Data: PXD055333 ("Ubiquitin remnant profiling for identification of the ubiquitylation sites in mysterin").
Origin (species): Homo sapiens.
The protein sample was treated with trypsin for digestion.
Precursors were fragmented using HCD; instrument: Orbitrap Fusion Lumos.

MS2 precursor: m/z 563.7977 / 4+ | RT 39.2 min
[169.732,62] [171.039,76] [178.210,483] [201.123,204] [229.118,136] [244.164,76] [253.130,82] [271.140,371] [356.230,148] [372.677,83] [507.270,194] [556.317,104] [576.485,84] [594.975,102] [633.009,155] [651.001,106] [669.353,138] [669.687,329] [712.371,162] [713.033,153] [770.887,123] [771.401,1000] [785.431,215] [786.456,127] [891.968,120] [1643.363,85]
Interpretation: VEQIK[GG]EYHHLHQAVHAAK [60%]
Precursor neutral mass: 2251.162 Da
Fragment ions:
a2	201.12
b2	229.12
y10++	556.32
y14+++	594.98
y13++	770.89
y14++	891.97